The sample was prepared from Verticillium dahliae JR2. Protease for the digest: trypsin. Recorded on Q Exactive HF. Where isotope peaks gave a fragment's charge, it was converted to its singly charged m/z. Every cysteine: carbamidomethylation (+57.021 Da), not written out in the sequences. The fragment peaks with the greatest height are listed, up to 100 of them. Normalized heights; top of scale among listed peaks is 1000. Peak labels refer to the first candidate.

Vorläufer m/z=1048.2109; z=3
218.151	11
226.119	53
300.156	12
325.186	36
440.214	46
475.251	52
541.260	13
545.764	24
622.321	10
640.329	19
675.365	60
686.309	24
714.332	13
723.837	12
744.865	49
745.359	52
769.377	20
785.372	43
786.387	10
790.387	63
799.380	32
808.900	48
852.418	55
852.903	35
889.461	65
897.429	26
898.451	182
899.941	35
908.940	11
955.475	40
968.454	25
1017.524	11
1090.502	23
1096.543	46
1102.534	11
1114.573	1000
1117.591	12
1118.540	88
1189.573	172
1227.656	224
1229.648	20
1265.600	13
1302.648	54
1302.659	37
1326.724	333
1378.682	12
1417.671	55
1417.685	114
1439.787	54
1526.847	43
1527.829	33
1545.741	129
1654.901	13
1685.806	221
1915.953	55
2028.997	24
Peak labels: 218.151 (y2), 226.119 (internal PQ), 300.156 (internal ALD), 325.186 (internal PQV), 440.214 (internal PQVD), 475.251 (y4), 541.260 (internal PQVDT), 640.329 (internal PQVDTV), 675.365 (y6), 714.332 (b7), 744.865 (b15²⁺), 785.372 (b8), 790.387 (y7), 808.900 (b17²⁺), 852.418 (b18²⁺), 889.461 (y8), 898.451 (b9), 899.941 (b19-H2O²⁺), 908.940 (b19²⁺), 955.475 (b10), 1017.524 (y9), 1114.573 (y10), 1118.540 (b11), 1189.573 (b12), 1227.656 (y11), 1302.659 (b13), 1326.724 (y12), 1417.685 (b14), 1526.847 (y14), 1545.741 (b16), 1654.901 (y16), 1685.806 (b18-H2O), 1915.953 (b20)
Peptide call: VPGHDHAAIGYALDAGASIVIPQVDTVEQAK (confidence 99%)
Precursor mass error: +0.4 ppm; Cleavages seen: 21 of 30; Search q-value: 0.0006; Protein: HpcH/HpaI aldolase/citrate lyase domain-containing protein (BJF96_g15, A0A2J8CHM9); Residues: 94-124; Organism: Verticillium dahliae